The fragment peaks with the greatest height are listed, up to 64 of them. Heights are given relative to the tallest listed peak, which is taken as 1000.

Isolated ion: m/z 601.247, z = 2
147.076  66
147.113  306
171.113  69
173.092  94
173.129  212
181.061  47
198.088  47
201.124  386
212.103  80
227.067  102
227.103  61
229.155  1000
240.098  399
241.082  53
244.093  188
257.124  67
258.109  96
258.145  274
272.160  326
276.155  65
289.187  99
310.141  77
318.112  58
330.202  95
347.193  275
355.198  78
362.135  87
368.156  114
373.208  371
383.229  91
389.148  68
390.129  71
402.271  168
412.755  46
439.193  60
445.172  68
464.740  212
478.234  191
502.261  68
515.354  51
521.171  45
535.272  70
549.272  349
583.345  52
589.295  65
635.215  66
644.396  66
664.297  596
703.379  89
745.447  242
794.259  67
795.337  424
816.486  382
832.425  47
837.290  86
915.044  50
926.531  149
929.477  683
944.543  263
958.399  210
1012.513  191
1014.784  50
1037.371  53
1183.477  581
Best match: QDYMDAMAEK (secure)
Chemical formula: C49H76N12O19S2
Theoretical neutral mass: 1200.4791 Da
Share of listed intensity explained: 31%
From protein: PRKR-interacting protein 1 (Prkrip1, Q9CWV6)
Position in protein: 93-102
Organism: Mus musculus
Neutral mass: 1200.479 Da
Ion assignments: 147.113 = y(1), 276.155 = y(2), 347.193 = y(3), 478.234 = y(4), 549.272 = y(5), 664.297 = y(6), 795.337 = y(7), 958.399 = y(8), 244.093 = b(2), 258.145 = y(2)-H2O, 227.067 = b(2)-NH3, 389.148 = b(3)-H2O, 390.129 = b(3)-NH3, 521.171 = b(4)-NH3, 635.215 = b(5)-H2O, 837.290 = b(7)-H2O, 1037.371 = b(9)-H2O, 318.112 = internal MDA

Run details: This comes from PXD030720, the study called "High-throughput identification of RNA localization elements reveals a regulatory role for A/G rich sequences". Derived from Mus musculus. Digestion of the proteins employed trypsin. Instrument: Q Exactive HF. Where isotope peaks gave a fragment's charge, it was converted to its singly charged m/z.